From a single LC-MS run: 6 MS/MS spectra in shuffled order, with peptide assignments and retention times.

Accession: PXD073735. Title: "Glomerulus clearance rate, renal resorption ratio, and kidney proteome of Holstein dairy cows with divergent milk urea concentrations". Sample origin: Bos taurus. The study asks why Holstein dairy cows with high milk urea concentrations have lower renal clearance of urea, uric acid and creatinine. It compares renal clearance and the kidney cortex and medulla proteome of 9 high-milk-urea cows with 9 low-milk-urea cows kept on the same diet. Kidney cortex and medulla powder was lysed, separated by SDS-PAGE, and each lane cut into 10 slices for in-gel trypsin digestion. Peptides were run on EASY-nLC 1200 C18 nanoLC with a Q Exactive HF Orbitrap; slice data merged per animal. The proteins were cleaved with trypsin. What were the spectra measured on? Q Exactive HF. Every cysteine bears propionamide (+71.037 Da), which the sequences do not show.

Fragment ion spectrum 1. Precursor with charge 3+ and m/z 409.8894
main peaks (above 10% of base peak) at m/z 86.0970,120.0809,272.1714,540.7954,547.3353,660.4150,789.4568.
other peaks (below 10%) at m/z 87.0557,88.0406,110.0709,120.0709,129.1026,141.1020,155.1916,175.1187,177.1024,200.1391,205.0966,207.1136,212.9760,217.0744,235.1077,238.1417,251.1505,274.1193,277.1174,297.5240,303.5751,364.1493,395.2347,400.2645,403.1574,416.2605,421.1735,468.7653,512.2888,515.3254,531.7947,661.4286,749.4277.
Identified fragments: y(1) = 175.1187, y(2) = 272.1714, y(3) = 400.2645, y(4) = 547.3353, y(5) = 660.4150, y(6) = 789.4568, y(6)(2+) = 395.2347, y(7)(2+) = 468.7653, y(8)(2+) = 512.2888, y(9)(2+) = 540.7954, b(2) = 205.0966, y(9)-H2O(2+) = 531.7947, b(3)-H2O = 274.1193, a(2) = 177.1024, internal SF-CO = 207.1136, internal SF = 235.1077, internal FE = 277.1174, internal SFE = 364.1493, internal GSFE = 421.1735, imm L/I = 86.0970, imm F = 120.0809
Best hit: FGSFEIFKPR, near certain, 99%
Retention time: 74.5 min

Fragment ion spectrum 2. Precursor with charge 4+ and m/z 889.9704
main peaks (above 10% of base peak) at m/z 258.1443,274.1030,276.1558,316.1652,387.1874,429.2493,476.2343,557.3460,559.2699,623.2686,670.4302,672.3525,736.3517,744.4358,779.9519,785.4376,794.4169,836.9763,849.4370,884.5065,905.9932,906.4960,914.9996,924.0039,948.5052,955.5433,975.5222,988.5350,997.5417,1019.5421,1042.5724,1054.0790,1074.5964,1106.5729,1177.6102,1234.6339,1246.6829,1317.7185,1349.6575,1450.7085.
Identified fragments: y(2) = 276.1558, y(4) = 476.2343, y(5) = 623.2686, y(6) = 736.3517, y(7) = 849.4370, y(8) = 948.5052, y(9) = 1019.5421, y(10) = 1106.5729, y(11) = 1177.6102, y(12) = 1234.6339, y(13) = 1349.6575, y(14) = 1450.7085, b(5) = 557.3460, b(6) = 670.4302, b(14)(2+) = 744.4358, b(15)(2+) = 779.9519, b(16)(2+) = 836.9763, b(18)(2+) = 924.0039, b(19)(2+) = 997.5417, b(20)(2+) = 1054.0790, y(2)-H2O = 258.1443, y(3)-H2O = 387.1874, y(5)-CH4SO = 559.2699, y(6)-CH4SO = 672.3525, y(7)-CH4SO = 785.4376, y(8)-CH4SO = 884.5065, y(9)-CH4SO = 955.5433, y(10)-CH4SO = 1042.5724, b(18)-H2O(2+) = 914.9996, b(19)-H2O(2+) = 988.5350, internal TDG = 274.1030, internal PAF = 316.1652, internal PAFI = 429.2493
Best hit: LKPAFIKPYGTVTAANSSFLTDGASAVLIM[Oxidation]AEEK, near certain, 99%
Retention time: 89.0 min

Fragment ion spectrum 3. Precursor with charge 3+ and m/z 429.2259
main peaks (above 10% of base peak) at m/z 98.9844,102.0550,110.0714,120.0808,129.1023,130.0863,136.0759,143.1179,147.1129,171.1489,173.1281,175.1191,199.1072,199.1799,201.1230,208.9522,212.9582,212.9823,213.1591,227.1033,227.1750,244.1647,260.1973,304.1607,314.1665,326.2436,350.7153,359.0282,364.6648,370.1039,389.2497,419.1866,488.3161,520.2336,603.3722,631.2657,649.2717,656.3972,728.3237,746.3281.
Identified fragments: y(1) = 175.1191, y(2) = 304.1607, y(3) = 419.1866, y(4) = 520.2336, y(5) = 649.2717, y(6) = 746.3281, b(2) = 227.1750, b(3) = 326.2436, y(5)-H2O = 631.2657, y(6)-H2O = 728.3237, y(6)-H2O(2+) = 364.6648, a(2) = 199.1799, imm E = 102.0550
Best hit: LLVVDPETDER, near certain, 99%
Retention time: 53.8 min

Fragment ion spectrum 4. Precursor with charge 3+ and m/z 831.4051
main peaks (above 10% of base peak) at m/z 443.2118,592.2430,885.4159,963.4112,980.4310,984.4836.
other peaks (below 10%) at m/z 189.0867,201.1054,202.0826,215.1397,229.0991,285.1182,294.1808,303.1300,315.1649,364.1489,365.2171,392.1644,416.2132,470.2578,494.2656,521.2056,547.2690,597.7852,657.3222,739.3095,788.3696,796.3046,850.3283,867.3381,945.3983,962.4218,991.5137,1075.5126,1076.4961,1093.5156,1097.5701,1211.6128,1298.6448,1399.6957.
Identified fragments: y(2) = 294.1808, y(3) = 365.2171, y(4) = 494.2656, y(5) = 657.3222, y(6) = 788.3696, y(7) = 885.4159, y(7)(2+) = 443.2118, y(8) = 984.4836, y(9) = 1097.5701, y(10) = 1211.6128, y(11) = 1298.6448, y(12) = 1399.6957, b(2) = 189.0867, b(3) = 303.1300, b(7) = 796.3046, b(9) = 980.4310, b(10) = 1093.5156, b(3)-H2O = 285.1182, b(8)-NH3 = 850.3283, b(9)-H2O = 962.4218, b(9)-NH3 = 963.4112, b(10)-H2O = 1075.5126, b(10)-NH3 = 1076.4961, internal PM-CO = 201.1054, internal SN = 202.0826, internal IT = 215.1397, internal PM = 229.0991, internal SNL = 315.1649, internal YEA = 364.1489, internal PMY = 392.1644, internal ITSN = 416.2132, internal PMYE = 521.2056, internal PMYEA = 592.2430, internal PMYEAF = 739.3095
Best hit: TSNSQYDALITSNLVPMYEAFK, near certain, 99%
Retention time: 85.2 min

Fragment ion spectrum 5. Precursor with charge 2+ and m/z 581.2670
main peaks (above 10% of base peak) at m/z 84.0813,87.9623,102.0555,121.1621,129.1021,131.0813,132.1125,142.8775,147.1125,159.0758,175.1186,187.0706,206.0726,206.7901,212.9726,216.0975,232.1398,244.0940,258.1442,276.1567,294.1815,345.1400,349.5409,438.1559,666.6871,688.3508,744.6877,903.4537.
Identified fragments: y(1) = 147.1125, y(2) = 276.1567, y(6) = 688.3508, b(2) = 159.0758, b(3) = 216.0975, b(4) = 345.1400, y(1)-H2O = 129.1021, y(2)-H2O = 258.1442, a(2) = 131.0813, internal GGE = 244.0940, imm K-NH3 = 84.0813, imm E = 102.0555
Best hit: TGGEEPSEVEK, near certain, 99%
Retention time: 16.9 min

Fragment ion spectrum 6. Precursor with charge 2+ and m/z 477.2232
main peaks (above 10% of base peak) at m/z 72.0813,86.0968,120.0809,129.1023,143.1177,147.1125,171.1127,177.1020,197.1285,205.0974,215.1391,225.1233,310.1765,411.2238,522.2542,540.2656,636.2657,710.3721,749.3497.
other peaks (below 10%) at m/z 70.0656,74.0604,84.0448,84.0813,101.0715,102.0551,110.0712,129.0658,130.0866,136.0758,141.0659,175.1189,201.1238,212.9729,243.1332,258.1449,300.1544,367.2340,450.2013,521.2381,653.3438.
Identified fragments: y(1) = 147.1125, y(3) = 450.2013, y(4) = 521.2381, y(5) = 636.2657, y(6) = 749.3497, b(2) = 205.0974, y(1)-H2O = 129.1023, y(1)-NH3 = 130.0866, y(2)-H2O = 258.1449, a(2) = 177.1020, imm E-H2O = 84.0448, imm K-NH3 = 84.0813, imm L/I = 86.0968, imm E = 102.0551, imm F = 120.0809
Best hit: GFLDACEK, near certain, 99%
Likely interfering peptide: ELGLETYK (2+), giving b(2) = 243.1332, b(3) = 300.1544, y(2) = 310.1765, y(3) = 411.2238, y(4) = 540.2656, y(6) = 710.3721
Retention time: 46.3 min